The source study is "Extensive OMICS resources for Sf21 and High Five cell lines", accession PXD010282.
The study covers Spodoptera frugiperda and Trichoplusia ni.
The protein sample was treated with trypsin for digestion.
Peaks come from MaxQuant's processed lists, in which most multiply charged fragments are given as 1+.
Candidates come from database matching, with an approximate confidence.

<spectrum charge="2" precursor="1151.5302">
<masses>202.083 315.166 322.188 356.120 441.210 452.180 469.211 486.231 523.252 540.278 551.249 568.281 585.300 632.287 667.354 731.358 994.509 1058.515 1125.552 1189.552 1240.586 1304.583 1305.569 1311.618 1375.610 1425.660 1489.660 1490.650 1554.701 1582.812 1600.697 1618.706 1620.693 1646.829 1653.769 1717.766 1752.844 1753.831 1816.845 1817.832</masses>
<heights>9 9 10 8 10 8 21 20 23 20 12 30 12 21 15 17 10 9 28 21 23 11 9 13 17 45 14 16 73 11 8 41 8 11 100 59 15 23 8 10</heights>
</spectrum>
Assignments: [(322.188, "y2"), (632.287, "y4"), (731.358, "y5"), (1058.515, "y8"), (1189.552, "y9"), (1304.583, "y10"), (1375.610, "y11"), (1489.660, "y12"), (1618.706, "y13"), (1717.766, "y14"), (1816.845, "y15"), (486.231, "b5"), (585.300, "b6"), (667.354, "y5-64"), (994.509, "y8-64"), (1125.552, "y9-64"), (1240.586, "y10-64"), (1311.618, "y11-64"), (1425.660, "y12-64"), (1600.697, "y13-18"), (1752.844, "y15-64"), (356.120, "b4-17"), (469.211, "b5-17"), (568.281, "b6-17"), (1554.701, "b15-17"), (1653.769, "b16-17"), (202.083, "internal-NS"), (315.166, "internal-SNL")]
First choice: GNSNLVVENADMNNVVYM[+15.9949]FR 99%
Mods: oxidation on M18
Chemical formula: C97H152N28O33S2
Theoretical neutral mass: 2301.0518 Da
Neutral mass: 2301.046 Da
Residues the ladder does not order: G1-L5, N13-V15, Y17-M18, F19-R20